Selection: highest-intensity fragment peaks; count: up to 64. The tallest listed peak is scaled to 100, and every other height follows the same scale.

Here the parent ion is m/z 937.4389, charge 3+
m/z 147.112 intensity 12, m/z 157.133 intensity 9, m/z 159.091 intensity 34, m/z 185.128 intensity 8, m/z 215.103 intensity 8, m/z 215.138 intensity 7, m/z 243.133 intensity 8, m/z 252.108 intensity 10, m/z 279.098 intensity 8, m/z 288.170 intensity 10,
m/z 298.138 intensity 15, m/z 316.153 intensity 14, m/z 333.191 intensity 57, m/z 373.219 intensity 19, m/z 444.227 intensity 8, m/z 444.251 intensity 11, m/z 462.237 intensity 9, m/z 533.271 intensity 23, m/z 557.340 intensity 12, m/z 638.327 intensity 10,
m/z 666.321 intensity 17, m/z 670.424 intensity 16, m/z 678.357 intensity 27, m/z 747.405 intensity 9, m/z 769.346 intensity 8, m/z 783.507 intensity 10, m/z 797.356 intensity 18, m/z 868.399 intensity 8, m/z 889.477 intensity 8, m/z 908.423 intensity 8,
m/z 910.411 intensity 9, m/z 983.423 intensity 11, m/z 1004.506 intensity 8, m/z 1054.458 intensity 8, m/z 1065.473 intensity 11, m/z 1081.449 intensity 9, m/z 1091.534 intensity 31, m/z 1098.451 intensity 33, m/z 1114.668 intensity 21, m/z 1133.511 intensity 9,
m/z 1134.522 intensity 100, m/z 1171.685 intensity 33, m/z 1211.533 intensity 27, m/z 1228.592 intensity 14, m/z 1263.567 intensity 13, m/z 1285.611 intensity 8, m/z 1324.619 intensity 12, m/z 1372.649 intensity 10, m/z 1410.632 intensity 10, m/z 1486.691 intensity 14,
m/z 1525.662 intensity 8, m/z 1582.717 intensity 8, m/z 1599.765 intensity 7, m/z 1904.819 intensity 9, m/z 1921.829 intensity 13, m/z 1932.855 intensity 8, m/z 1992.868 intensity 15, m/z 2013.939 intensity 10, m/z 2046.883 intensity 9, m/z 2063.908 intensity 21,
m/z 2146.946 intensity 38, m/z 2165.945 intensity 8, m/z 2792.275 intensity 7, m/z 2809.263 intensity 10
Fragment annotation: {"147.112": "y1", "157.133": "int IA-28", "159.091": "immonium W", "185.128": "int IA", "215.103": "b2", "215.138": "int TI", "252.108": "int NH", "298.138": "b3-18", "316.153": "b3", "333.191": "y2", "444.227": "y3-18", "462.237": "y3", "533.271": "y4", "638.327": "a6", "666.321": "b6", "747.405": "y6", "797.356": "b7", "868.399": "b8", "889.477": "y8", "983.423": "b9", "1004.506": "y9", "1091.534": "y10", "1098.451": "b10", "1211.533": "b11", "1228.592": "y11", "1285.611": "y12", "1324.619": "b12", "1372.649": "y13", "1486.691": "y14", "1582.717": "b15", "1599.765": "y15", "1904.819": "b18-17", "1921.829": "b18", "1992.868": "b19", "2013.939": "y19", "2046.883": "b20-17", "2063.908": "b20", "2146.946": "b21-18"}
Suggested sequence: VDTVNHMADDLINSGHSDAATIAEWK
How sure: secure, 99%
Modified residues: none
Chemical formula: C119H184N34O43S
Precursor mass error: -1.0 ppm
Explained intensity: 59%
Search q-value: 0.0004
Measured neutral mass: 2809.295 Da
Order not shown by the fragments: V1-D2, V4-H6, T21-I22

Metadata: The sample material stems from Cricetulus griseus. Experimental condition: strain: CHO cells; material: cells; extract: membrane fraction. The proteins were cleaved with trypsin. Data were collected on Q Exactive HF. Processing: isotope clusters collapsed and converted to charge 1; other peaks left as measured.